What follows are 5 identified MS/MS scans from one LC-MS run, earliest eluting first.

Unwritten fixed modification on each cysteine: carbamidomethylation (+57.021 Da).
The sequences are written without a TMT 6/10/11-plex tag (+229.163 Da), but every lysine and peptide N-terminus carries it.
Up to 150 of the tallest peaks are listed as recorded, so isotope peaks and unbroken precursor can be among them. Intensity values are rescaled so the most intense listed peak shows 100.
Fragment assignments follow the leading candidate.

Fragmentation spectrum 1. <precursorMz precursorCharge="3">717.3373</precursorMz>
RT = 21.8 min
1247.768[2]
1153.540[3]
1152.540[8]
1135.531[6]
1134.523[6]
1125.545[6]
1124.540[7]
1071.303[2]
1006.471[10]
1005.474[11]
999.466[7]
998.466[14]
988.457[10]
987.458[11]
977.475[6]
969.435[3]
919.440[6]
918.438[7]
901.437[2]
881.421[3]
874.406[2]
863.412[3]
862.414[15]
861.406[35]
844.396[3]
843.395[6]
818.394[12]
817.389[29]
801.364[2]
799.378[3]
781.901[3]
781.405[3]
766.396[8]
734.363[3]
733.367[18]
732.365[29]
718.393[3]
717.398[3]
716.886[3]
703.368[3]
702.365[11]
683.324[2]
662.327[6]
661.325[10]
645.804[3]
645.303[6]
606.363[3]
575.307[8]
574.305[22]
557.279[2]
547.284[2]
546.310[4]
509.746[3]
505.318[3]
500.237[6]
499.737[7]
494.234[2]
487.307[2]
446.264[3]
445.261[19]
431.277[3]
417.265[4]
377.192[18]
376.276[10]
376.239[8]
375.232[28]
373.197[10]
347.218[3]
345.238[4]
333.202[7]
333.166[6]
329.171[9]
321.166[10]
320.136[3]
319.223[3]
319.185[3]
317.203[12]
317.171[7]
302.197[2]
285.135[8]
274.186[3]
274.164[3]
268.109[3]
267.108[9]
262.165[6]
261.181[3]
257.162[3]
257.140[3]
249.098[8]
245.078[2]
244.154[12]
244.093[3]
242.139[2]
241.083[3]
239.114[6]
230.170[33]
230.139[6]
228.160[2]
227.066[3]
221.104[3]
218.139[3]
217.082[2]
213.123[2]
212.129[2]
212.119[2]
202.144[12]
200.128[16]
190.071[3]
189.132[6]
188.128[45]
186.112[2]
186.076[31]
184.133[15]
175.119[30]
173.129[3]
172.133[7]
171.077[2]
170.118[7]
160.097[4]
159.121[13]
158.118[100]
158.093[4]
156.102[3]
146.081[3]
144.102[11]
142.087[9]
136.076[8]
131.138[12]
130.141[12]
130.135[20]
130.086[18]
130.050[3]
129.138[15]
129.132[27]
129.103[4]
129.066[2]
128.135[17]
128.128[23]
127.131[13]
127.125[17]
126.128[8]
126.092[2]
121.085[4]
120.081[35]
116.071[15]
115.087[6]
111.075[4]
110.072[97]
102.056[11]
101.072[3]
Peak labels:
y1: 175.12
y2: 274.19
y3: 375.23
y5: 547.28
y6: 661.33
y7: 732.37
y8: 861.41
y9: 998.47
y9^2: 499.74
b1: 317.20
b2: 445.26
b3: 574.31
b4: 702.37
b5: 817.39
b6: 918.44
b7: 1005.47
b8: 1152.54
b9^2: 645.30
y1-NH3: 158.09
y2-NH3: 257.16
y8-H2O: 843.40
b3-NH3: 557.28
b5-H2O: 799.38
b7-H2O: 987.46
b8-H2O: 1134.52
a2: 417.27
a3: 546.31
a7: 977.48
a8: 1124.54
int(DT): 217.08
int(HE-CO): 239.11
int(QD): 244.09
int(HE-H2O): 249.10
int(FH-CO): 257.14
int(HE): 267.11
int(FH): 285.14
Imm-Q: 101.07
Imm-E: 102.06
Imm-H: 110.07
Imm-F: 120.08
whole tag: 230.17
tag reporter: 126.13
tag reporter: 127.13
tag reporter: 127.13
tag reporter: 128.13
tag reporter: 128.14
tag reporter: 129.13
tag reporter: 129.14
tag reporter: 130.14
tag reporter: 130.14
tag reporter: 131.14
Imm-H iso1: 111.08
Imm-F iso1: 121.09
int(HE) iso1: 268.11
y3 iso1: 376.24
b2 iso1: 446.26
y9^2 iso1: 500.24
b3 iso1: 575.31
b9^2 iso1: 645.80
y6 iso1: 662.33
b4 iso1: 703.37
y7 iso1: 733.37
b5 iso1: 818.39
y8-H2O iso1: 844.40
y8 iso1: 862.41
y8 iso2: 863.41
b6 iso1: 919.44
b7-H2O iso1: 988.46
y9 iso1: 999.47
b7 iso1: 1006.47
a8 iso1: 1125.55
b8-H2O iso1: 1135.53
b8 iso1: 1153.54
Interpretation: SQEQDTSFHEANGDTVR
How sure: 0.99

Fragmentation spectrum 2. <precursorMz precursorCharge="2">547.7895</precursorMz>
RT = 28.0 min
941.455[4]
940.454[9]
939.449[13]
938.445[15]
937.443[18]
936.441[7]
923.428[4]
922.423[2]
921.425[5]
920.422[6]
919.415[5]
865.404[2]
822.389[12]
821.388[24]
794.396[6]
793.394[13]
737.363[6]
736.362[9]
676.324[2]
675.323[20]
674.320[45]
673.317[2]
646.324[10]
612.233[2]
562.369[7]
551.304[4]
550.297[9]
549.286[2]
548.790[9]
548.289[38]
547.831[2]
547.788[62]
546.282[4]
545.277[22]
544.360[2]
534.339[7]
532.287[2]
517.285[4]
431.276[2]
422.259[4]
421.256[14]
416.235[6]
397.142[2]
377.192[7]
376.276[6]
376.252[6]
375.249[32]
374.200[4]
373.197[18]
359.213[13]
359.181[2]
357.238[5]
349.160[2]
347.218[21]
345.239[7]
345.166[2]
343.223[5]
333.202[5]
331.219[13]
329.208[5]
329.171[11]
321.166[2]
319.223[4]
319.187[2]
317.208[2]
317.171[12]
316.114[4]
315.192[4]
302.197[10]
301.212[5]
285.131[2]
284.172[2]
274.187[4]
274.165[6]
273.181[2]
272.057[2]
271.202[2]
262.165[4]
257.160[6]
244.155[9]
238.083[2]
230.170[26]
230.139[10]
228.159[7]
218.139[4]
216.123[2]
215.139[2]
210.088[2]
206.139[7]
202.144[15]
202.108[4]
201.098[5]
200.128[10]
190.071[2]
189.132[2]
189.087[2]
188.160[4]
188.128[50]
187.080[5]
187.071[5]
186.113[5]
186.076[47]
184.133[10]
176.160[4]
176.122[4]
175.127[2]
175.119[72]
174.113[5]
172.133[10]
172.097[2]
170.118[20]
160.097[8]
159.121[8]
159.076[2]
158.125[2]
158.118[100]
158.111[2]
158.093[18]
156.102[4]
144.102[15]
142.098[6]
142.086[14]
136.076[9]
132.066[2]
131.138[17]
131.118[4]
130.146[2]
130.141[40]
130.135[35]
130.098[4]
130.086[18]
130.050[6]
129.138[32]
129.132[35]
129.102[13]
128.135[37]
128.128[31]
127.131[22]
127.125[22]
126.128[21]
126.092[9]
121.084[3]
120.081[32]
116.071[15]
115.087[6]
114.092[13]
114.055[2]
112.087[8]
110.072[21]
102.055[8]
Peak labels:
y1: 175.12
y2: 274.19
y3: 421.26
y4: 550.30
y6: 736.36
b1: 359.21
b2: 416.24
b3: 545.28
b4: 674.32
b5: 821.39
y1-NH3: 158.09
y2-NH3: 257.16
y4-H2O: 532.29
a1: 331.22
a3: 517.29
a4: 646.32
a5: 793.39
precursor^2: 547.79
int(GEE): 316.11
Imm-E: 102.06
Imm-R-NH3: 112.09
Imm-F: 120.08
whole tag: 230.17
tag reporter: 126.13
tag reporter: 127.13
tag reporter: 127.13
tag reporter: 128.13
tag reporter: 128.14
tag reporter: 129.13
tag reporter: 129.14
tag reporter: 130.14
tag reporter: 130.14
tag reporter: 130.15
tag reporter: 131.14
Imm-F iso1: 121.08
y1 iso1: 176.12
y3 iso1: 422.26
b3 iso1: 546.28
precursor^2 iso1: 548.29
precursor^2 iso2: 548.79
precursor^2 iso3: 549.29
y4 iso1: 551.30
b4 iso1: 675.32
b4 iso2: 676.32
y6 iso1: 737.36
a5 iso1: 794.40
b5 iso1: 822.39
Interpretation: EGEEFVR
How sure: 0.98

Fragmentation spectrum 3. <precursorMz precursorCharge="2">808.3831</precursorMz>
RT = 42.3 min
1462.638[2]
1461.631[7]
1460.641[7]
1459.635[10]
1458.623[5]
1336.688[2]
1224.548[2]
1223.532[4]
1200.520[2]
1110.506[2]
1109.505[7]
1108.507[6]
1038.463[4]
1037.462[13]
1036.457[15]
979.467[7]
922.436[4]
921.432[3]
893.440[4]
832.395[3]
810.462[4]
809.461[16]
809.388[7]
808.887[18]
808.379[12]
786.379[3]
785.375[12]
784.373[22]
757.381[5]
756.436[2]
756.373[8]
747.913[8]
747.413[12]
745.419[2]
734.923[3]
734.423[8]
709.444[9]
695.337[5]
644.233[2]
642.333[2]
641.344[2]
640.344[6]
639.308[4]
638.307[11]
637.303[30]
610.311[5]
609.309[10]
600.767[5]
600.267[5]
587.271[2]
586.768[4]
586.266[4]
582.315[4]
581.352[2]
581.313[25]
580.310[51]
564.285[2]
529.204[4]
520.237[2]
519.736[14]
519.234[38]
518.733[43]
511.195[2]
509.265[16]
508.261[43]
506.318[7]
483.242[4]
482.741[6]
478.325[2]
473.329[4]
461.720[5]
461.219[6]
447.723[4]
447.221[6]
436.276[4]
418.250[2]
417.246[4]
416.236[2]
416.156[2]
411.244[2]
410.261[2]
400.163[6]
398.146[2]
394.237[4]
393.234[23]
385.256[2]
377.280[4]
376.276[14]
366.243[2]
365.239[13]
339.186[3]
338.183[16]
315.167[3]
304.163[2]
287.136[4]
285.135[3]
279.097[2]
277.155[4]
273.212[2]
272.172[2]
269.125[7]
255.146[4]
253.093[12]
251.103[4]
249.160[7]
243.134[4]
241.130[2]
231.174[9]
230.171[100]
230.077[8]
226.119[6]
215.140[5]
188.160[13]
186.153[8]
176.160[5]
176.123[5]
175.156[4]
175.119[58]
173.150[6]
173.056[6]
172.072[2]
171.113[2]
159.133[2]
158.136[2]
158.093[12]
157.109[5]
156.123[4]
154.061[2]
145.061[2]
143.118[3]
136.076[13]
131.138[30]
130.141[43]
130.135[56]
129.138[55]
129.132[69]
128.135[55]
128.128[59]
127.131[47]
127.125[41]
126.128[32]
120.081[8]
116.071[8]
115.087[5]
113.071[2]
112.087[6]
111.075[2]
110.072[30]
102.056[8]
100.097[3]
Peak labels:
y1: 175.12
y2: 304.16
y3: 417.25
y4: 580.31
y5: 695.34
y6: 832.40
y7: 979.47
y8: 1108.51
y9: 1223.53
b1: 393.23
b2: 508.26
b3: 637.30
b4: 784.37
b5: 921.43
b5^2: 461.22
b6: 1036.46
b6^2: 518.73
b7^2: 600.27
y1-H2O: 157.11
y1-NH3: 158.09
y2-NH3: 287.14
a1: 365.24
a3: 609.31
a4: 756.37
a5: 893.44
precursor^2: 808.38
int(LE-CO): 215.14
int(LE): 243.13
int(YL-CO): 249.16
int(DY-CO): 251.10
int(HD): 253.09
int(YL): 277.16
int(DY): 279.10
int(FH): 285.14
int(FHD): 400.16
int(HDY): 416.16
int(DEFH): 529.20
Imm-E: 102.06
Imm-H: 110.07
Imm-R-NH3: 112.09
Imm-F: 120.08
Imm-Y: 136.08
whole tag: 230.17
tag reporter: 126.13
tag reporter: 127.13
tag reporter: 127.13
tag reporter: 128.13
tag reporter: 128.14
tag reporter: 129.13
tag reporter: 129.14
tag reporter: 130.14
tag reporter: 130.14
tag reporter: 131.14
Imm-H iso1: 111.08
y1 iso1: 176.12
whole tag iso1: 231.17
a1 iso1: 366.24
b1 iso1: 394.24
y3 iso1: 418.25
b5^2 iso1: 461.72
b2 iso1: 509.27
b6^2 iso1: 519.23
b6^2 iso2: 519.74
b6^2 iso3: 520.24
y4 iso1: 581.31
y4 iso2: 582.32
b7^2 iso1: 600.77
a3 iso1: 610.31
b3 iso1: 638.31
b3 iso2: 639.31
a4 iso1: 757.38
b4 iso1: 785.38
b4 iso2: 786.38
precursor^2 iso1: 808.89
precursor^2 iso2: 809.39
b5 iso1: 922.44
b6 iso1: 1037.46
b6 iso2: 1038.46
y8 iso1: 1109.51
y8 iso2: 1110.51
Interpretation: YDEFHDYLER
How sure: 0.99

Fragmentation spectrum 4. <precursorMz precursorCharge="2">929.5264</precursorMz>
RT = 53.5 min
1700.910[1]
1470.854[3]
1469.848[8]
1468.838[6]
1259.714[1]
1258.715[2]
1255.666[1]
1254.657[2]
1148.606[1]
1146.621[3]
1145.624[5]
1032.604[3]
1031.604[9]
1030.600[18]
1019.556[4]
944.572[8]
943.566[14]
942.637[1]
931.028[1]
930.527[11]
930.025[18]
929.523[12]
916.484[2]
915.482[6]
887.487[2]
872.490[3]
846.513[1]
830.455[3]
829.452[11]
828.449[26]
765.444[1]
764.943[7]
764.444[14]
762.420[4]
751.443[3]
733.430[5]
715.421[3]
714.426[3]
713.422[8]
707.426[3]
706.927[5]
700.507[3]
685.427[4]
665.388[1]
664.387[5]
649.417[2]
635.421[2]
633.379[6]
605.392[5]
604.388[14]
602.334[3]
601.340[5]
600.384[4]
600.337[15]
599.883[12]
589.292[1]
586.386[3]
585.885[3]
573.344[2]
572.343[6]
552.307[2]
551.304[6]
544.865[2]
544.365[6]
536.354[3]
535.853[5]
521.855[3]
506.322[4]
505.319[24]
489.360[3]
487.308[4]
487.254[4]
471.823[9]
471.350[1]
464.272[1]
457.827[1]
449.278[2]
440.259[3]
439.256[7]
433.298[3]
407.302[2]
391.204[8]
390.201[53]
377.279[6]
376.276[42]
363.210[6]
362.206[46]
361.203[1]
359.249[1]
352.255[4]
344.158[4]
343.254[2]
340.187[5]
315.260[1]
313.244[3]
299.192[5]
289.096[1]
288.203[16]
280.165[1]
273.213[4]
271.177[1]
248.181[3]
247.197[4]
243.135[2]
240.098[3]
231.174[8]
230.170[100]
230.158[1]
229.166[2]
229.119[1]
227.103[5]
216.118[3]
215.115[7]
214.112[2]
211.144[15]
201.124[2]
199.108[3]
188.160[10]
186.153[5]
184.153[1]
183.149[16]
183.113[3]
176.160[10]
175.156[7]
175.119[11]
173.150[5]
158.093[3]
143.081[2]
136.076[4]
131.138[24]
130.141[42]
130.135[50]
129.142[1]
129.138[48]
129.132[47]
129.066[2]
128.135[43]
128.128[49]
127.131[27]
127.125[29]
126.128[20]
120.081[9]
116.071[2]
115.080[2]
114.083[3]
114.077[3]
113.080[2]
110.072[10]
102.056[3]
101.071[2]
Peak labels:
y1: 376.28
y2: 505.32
y3: 604.39
y4: 733.43
y5: 846.51
y6: 943.57
y7: 1030.60
y8: 1145.62
y9: 1258.72
y11: 1468.84
b1: 390.20
b2: 487.25
b3: 600.34
b4: 713.42
b5: 828.45
b6: 915.48
b9: 1254.66
y1-NH3: 359.25
y2-H2O: 487.31
y4-H2O: 715.42
a1: 362.21
a3: 572.34
a4: 685.43
a6: 887.49
precursor^2: 929.52
int(PL-CO): 183.15
int(LD-CO): 201.12
int(PL): 211.14
int(LD): 229.12
int(LE): 243.14
int(PLE): 340.19
int(PLLD): 439.26
Imm-E: 102.06
whole tag: 230.17
tag reporter: 126.13
tag reporter: 127.13
tag reporter: 127.13
tag reporter: 128.13
tag reporter: 128.14
tag reporter: 129.13
tag reporter: 129.14
tag reporter: 129.14
tag reporter: 130.14
tag reporter: 130.14
tag reporter: 131.14
int(PL-CO) iso1: 184.15
whole tag iso1: 231.17
a1 iso1: 363.21
y1 iso1: 377.28
b1 iso1: 391.20
int(PLLD) iso1: 440.26
y2 iso1: 506.32
a3 iso1: 573.34
b3 iso1: 601.34
y3 iso1: 605.39
b4 iso1: 714.43
b5 iso1: 829.45
b5 iso2: 830.46
b6 iso1: 916.48
precursor^2 iso1: 930.03
precursor^2 iso2: 930.53
precursor^2 iso3: 931.03
y6 iso1: 944.57
y7 iso1: 1031.60
y7 iso2: 1032.60
y8 iso1: 1146.62
b9 iso1: 1255.67
y9 iso1: 1259.71
y11 iso1: 1469.85
y11 iso2: 1470.85
Interpretation: CPLLDSPLEVEK
How sure: 0.99

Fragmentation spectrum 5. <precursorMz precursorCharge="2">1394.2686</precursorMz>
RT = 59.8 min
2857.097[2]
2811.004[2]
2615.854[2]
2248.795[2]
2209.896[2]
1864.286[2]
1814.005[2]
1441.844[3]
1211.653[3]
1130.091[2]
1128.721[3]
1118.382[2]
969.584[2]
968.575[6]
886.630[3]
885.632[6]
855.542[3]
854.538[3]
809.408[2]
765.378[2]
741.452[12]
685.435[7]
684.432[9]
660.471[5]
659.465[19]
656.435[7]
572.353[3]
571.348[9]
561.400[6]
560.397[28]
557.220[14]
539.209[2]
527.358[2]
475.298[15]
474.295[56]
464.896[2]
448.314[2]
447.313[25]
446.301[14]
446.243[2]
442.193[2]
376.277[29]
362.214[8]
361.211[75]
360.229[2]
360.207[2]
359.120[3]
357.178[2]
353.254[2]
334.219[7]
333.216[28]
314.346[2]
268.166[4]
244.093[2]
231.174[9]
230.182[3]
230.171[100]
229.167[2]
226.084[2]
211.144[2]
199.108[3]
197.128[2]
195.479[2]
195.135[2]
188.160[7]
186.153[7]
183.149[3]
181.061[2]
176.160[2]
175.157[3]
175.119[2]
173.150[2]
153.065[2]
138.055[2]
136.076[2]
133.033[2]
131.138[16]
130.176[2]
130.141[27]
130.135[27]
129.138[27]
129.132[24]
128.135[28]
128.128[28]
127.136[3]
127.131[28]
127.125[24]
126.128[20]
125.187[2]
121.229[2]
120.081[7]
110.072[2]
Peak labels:
y1: 376.28
y2: 447.31
y3: 560.40
y4: 659.47
y6: 885.63
y8: 1128.72
y11: 1441.84
b1: 361.21
b2: 474.30
b3: 571.35
b4: 684.43
b5: 741.45
b6: 854.54
b7: 968.58
b9-CH4SO: 1211.65
a1: 333.22
a2: 446.30
a4: 656.44
int(LP-CO): 183.15
int(PT): 199.11
int(LP): 211.14
int(DQ): 244.09
int(PIG): 268.17
int(QDL): 357.18
int(DQD): 359.12
int(PTDQ): 442.19
int(PTDQD): 557.22
whole tag: 230.17
tag reporter: 126.13
tag reporter: 127.13
tag reporter: 127.13
tag reporter: 127.14
tag reporter: 128.13
tag reporter: 128.14
tag reporter: 129.13
tag reporter: 129.14
tag reporter: 130.14
tag reporter: 130.14
tag reporter: 131.14
whole tag iso1: 231.17
a1 iso1: 334.22
b1 iso1: 362.21
y2 iso1: 448.31
b2 iso1: 475.30
y3 iso1: 561.40
b3 iso1: 572.35
y4 iso1: 660.47
b4 iso1: 685.44
b6 iso1: 855.54
y6 iso1: 886.63
b7 iso1: 969.58
Interpretation: MLPIGLNM[Oxidation]CAPTDQDLIVLAK
How sure: 0.99

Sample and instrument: Source species: Mus musculus. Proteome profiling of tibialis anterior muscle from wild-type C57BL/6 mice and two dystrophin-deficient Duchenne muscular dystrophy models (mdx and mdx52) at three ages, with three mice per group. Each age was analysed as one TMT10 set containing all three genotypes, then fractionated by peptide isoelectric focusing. Conditions of this sample: strain: C57BL/6 background; material: tibialis anterior muscle; health: mixed: healthy and Duchenne muscular dystrophy models; time: 16 weeks of age; multiplexed genotypes: wild type, mdx, mdx52 (3 mice each); fraction: IEF fraction 30. For digestion, trypsin was used. How were the spectra acquired? On Q Exactive, using HCD.